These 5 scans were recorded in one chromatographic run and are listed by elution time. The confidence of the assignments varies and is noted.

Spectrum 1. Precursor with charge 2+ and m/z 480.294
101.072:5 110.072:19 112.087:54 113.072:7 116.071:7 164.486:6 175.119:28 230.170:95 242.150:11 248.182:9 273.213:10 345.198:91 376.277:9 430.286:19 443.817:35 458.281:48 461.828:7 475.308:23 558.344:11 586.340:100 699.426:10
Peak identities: none
Proposed peptide: not identified
Precursor neutral mass: 958.573 Da

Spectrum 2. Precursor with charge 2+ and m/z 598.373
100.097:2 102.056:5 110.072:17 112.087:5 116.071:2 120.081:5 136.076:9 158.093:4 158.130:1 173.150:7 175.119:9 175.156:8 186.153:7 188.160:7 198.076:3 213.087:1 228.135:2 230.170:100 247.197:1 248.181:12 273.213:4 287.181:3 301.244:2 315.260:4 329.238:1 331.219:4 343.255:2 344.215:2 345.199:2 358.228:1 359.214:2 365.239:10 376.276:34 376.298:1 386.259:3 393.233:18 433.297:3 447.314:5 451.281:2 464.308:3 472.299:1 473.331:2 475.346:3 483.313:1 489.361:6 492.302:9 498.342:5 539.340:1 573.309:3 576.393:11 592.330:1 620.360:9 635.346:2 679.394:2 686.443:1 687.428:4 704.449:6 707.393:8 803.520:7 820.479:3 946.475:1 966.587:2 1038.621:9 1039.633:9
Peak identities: none
Proposed peptide: none found
Precursor neutral mass: 1194.731 Da

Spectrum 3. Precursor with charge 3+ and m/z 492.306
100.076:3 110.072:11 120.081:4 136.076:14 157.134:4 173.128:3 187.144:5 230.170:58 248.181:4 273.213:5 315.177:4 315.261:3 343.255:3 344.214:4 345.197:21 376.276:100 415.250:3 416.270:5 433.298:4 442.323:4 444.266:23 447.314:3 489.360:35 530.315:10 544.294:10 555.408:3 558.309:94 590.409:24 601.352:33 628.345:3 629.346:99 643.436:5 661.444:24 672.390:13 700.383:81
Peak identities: none
Proposed peptide: no peptide assigned
Precursor neutral mass: 1473.896 Da

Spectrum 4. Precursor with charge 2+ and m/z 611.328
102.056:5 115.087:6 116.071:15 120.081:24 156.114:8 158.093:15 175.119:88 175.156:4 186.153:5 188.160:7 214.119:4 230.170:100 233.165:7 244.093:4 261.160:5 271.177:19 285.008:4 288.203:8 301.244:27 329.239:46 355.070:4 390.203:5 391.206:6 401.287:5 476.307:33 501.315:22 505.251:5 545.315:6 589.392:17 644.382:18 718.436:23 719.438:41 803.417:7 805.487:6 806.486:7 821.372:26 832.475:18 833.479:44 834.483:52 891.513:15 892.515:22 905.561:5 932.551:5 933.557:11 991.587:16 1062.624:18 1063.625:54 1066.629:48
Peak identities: none
Proposed peptide: no peptide assigned
Precursor neutral mass: 1220.641 Da

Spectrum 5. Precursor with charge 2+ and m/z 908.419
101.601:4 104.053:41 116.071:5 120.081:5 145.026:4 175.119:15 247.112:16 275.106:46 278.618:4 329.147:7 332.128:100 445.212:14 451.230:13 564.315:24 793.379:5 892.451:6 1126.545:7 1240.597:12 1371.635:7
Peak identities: 175.119 y1 +R; 1371.635 y9; 332.128 b3 +[+42.0106]-MSA; 445.212 b4 +L; 104.053 immonium M
Proposed peptide: [+42.0106]-MSALC[+57.0215]YNK[+229.1629]GC[+57.0215]GQR
Reliability: low, 40%
Lower-ranked matches: another sequence or form (low, 60%)
Precursor neutral mass: 1814.823 Da

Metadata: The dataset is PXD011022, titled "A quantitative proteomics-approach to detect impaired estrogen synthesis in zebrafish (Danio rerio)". The sample was prepared from Danio rerio. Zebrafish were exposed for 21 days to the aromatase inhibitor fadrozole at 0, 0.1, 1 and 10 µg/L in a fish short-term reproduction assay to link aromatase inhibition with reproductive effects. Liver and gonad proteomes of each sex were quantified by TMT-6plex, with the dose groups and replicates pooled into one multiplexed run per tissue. Proteins were proteolysed with trypsin. Measured on Q Exactive.